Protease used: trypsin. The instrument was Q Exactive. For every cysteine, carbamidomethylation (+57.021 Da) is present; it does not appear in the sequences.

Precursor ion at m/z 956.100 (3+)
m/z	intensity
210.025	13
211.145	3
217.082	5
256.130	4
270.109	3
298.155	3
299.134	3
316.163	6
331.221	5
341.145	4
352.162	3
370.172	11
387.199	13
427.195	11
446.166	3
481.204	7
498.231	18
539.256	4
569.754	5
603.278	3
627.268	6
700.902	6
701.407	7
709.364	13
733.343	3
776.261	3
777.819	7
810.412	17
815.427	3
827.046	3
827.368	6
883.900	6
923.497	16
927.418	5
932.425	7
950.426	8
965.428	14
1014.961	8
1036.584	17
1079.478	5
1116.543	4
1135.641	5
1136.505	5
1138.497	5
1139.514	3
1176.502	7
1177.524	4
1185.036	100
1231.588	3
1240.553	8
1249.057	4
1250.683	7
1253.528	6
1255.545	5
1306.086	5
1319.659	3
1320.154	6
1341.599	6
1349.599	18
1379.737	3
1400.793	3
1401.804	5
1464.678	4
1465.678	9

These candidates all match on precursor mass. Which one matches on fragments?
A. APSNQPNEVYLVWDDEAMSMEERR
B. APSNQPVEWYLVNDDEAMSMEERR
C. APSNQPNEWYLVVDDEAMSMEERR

A
Matched b and y ions stand at 18 for A, 13 for B and 15 for C.

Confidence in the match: 99%
Peak labels: b3 (256.130), internal PSN (299.134), y2 (331.221), internal PNE (341.145), b4-18 (352.162), b4 (370.172), internal PSNQ (427.195), b5-17 (481.204), b5 (498.231), y9^2 (569.754), internal PNEVY (603.278), y10^2 (627.268), y12^2 (777.819), y14^2 (883.900), y23^3 (932.425), precursor-17^3 (950.426), y15^2 (965.428), y16^2 (1014.961), y17^2 (1079.478), y18^2 (1136.505), y9 (1138.497), y19-17^2 (1176.502), y19^2 (1185.036), y20-17^2 (1240.553), y20^2 (1249.057), y10 (1253.528), y21^2 (1306.086), y22^2 (1349.599)